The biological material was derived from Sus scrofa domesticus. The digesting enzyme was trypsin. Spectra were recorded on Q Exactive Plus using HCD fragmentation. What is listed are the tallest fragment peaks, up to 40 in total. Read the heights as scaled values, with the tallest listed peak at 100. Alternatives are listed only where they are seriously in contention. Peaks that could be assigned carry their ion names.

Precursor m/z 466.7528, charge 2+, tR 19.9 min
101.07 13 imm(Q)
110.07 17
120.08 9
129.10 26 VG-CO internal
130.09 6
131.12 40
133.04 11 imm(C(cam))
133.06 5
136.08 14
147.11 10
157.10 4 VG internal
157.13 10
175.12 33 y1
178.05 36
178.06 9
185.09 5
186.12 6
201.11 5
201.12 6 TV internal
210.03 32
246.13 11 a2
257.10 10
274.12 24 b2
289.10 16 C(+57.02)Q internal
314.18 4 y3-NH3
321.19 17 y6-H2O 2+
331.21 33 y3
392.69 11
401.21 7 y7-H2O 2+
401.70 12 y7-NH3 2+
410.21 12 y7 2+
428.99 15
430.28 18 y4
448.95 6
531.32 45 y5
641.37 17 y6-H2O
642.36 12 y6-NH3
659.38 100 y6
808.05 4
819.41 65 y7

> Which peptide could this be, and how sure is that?
  IC(+57.02)QTVGVR, probability 99%

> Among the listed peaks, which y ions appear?
y1, y3, y4, y5, y6 and y7.

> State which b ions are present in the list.
b2.

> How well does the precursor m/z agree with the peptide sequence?
Compared with the calculated m/z (466.7527), the error amounts to +0.1 ppm.